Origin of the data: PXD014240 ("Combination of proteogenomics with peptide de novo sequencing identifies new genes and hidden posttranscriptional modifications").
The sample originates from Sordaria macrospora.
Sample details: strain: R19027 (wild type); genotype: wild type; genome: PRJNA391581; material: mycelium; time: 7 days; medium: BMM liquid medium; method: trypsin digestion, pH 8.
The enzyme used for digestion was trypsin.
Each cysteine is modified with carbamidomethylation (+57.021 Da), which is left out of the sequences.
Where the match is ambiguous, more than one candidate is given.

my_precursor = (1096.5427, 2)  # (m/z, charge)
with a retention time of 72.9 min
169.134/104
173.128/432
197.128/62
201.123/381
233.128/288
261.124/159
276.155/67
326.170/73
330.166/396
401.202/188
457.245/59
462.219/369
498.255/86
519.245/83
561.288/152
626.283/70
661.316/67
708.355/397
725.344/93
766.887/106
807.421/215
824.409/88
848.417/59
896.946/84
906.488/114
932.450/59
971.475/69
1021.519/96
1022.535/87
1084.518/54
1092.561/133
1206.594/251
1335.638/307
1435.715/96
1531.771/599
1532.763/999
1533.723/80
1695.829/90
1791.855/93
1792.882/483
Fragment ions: 276.16: y2 +EK; 462.22: y4 +GE; 561.29: y5 +V; 708.36: y6 +F; 807.42: y7 +V; 906.49: y8 +V; 1021.52: y9 +D; 1092.56: y10 +A; 1206.59: y11 +N; 1335.64: y12 +E; 1531.77: y14 +PV; 1791.86: y16 +PY; 201.12: b2 +SI; 330.17: b3 +E; 401.20: b4 +A; 498.26: b5 +P; 661.32: b6 +Y; 173.13: a2; 169.13: internal PV-CO; 197.13: internal PV; 233.13: internal PY-CO; 261.12: internal PY; 326.17: internal PVE; 457.25: internal PYPV; 1532.76: y14 isotope
Match: SIEAPYPVENADVVFVGEEK (confidence 99%)
Elemental formula: C99H150N22O34; Theoretical neutral mass: 2191.0685 Da; Backbone bonds with an ion: 15 of 19; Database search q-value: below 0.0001; Protein match: assimilatory sulfite reductase (NADPH) (SMACR_00661, A0A8S8ZWQ2); Neutral mass: 2191.071 Da; Order not shown by the fragments: S1-I2, P7-V8, G17-E18, E19-K20